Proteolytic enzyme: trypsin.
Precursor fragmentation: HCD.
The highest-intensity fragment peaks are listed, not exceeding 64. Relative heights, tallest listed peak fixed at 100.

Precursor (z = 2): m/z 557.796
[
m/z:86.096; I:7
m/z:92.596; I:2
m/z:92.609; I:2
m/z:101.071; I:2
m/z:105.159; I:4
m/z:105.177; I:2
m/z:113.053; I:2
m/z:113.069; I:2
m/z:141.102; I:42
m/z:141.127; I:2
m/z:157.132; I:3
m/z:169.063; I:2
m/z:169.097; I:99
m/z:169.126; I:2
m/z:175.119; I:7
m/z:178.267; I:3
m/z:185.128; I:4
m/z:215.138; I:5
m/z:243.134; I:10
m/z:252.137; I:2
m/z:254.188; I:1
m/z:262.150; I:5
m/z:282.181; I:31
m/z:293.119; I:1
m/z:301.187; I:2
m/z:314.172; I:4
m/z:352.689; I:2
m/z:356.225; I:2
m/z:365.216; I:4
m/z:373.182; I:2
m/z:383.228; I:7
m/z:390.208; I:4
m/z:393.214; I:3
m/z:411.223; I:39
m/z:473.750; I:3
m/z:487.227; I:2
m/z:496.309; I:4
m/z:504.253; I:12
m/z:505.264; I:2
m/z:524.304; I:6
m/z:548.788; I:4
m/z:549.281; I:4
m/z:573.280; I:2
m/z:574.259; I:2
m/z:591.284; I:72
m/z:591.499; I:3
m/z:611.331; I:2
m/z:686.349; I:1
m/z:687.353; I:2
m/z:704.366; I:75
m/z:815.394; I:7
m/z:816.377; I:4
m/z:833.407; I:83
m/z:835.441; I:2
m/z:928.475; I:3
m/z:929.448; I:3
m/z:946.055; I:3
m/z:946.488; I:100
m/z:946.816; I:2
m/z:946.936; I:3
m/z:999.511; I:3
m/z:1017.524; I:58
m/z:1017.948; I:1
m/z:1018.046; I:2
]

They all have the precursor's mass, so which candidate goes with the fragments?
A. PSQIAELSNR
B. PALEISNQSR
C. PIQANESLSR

Candidate B: PALEISNQSR. The b and y ions that match come to 2 for A, 16 for B and 3 for C.

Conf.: high
Interpreted peaks:
ion	m/z
immonium L/I	86.096
immonium Q	101.071
a2	141.102
internal AL-CO	157.132
b2	169.097
y1	175.119
internal AL	185.128
internal LE-CO	215.138
internal LE	243.134
a3	254.188
y2	262.150
b3	282.181
internal ALE	314.172
y6^2	352.689
y3-NH3	373.182
a4	383.228
y3	390.208
b4-H2O	393.214
b4	411.223
y8^2	473.750
y4-NH3	487.227
a5	496.309
y4	504.253
b5	524.304
precursor-H2O^2	548.788
precursor-NH3^2	549.281
y5-NH3	574.259
y5	591.284
b6	611.331
y6-H2O	686.349
y6	704.366
y7-H2O	815.394
y7-NH3	816.377
y7	833.407
y8-H2O	928.475
y8	946.488
y9-H2O	999.511
y9	1017.524